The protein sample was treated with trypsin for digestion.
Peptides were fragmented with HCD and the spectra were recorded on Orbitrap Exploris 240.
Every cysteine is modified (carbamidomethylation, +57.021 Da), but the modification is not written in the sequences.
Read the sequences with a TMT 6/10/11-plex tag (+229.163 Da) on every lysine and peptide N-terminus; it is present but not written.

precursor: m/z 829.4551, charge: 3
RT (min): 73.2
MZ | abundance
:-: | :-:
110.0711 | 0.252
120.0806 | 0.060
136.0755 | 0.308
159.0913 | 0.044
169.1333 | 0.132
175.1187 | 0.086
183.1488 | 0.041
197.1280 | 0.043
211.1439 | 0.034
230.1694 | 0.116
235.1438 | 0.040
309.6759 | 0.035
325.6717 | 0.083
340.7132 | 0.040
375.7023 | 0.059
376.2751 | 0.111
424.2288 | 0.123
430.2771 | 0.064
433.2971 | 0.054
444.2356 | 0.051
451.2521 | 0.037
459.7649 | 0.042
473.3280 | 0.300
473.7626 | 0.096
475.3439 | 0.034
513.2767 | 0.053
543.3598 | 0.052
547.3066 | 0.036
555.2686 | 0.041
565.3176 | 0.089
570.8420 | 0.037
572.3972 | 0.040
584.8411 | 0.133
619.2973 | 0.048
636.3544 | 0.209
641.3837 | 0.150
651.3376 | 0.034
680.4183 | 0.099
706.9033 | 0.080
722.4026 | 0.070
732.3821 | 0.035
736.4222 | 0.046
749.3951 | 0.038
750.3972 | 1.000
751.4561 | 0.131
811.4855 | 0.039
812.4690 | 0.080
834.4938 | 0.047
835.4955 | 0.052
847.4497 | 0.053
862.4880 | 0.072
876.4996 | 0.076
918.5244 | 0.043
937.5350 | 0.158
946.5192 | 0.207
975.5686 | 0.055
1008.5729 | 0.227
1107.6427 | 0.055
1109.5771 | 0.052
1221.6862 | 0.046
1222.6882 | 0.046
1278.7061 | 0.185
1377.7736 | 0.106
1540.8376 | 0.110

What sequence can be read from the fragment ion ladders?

From precursor m/z 829.4551 and charge 3+, the neutral mass comes to 2485.343 Da.

Reading from the C-terminal end, the y series starts at water plus a proton (19.018):
y1 175.1187: +156.1009 = R
y 430.2771: +255.1584 = tentatively R + V, order unknown
y 543.3598: +113.0827 = L/I
y 680.4183: +137.0585 = H
y 751.4561: +71.0378 = A
y 937.5350: +186.0789 = W
y 1008.5729: +71.0379 = A
y 1107.6427: +99.0698 = V
y 1221.6862: +114.0435 = N
y 1278.7061: +57.0199 = G
y 1377.7736: +99.0675 = V
y 1540.8376: +163.0640 = Y
The last y ion falls 945.51 short of MH+, which corresponds to a gap that this step does not resolve

Stepping through the b ions from the N-terminus, beginning from a proton (1.007):
b 565.3176: +564.3103 = a gap that this step does not resolve
b 636.3544: +71.0368 = A
b 750.3972: +114.0428 = N
b 847.4497: +97.0525 = P
b 946.5192: +99.0695 = V
b 1109.5771: +163.0579 = Y

These steps get as far as [gap 564.3103]ANPVYVGNVAWAHL[gap 255.1584]R, leaving the gaps open. Leu and Ile weigh the same, so both are written L.

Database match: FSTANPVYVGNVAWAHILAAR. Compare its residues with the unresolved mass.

(+229.16)-FST weighs 564.311, for the gap of 564.3103.
LAA weighs 255.158, for the gap of 255.1584.
Calculated mass 2485.343 Da; observed 2485.343 Da.

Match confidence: 0.99
Assignments: 110.0711 (H immonium) | 120.0806 (F immonium) | 136.0755 (Y immonium) | 159.0913 (W immonium) | 169.1333 (int. PV-CO) | 175.1187 (y(1)) | 197.1280 (int. PV) | 230.1694 (whole tag) | 340.7132 (y(6)²⁺) | 430.2771 (y(4)) | 543.3598 (y(5)) | 547.3066 (b(3)-H2O) | 565.3176 (b(3)) | 636.3544 (b(4)) | 680.4183 (y(6)) | 722.4026 (a(5)) | 732.3821 (b(5)-H2O) | 750.3972 (b(5)) | 751.4561 (y(7)) | 847.4497 (b(6)) | 918.5244 (a(7)) | 937.5350 (y(8)) | 946.5192 (b(7)) | 1008.5729 (y(9)) | 1107.6427 (y(10)) | 1109.5771 (b(8)) | 1221.6862 (y(11)) | 1222.6882 (y(11) iso1) | 1278.7061 (y(12)) | 1377.7736 (y(13)) | 1540.8376 (y(14))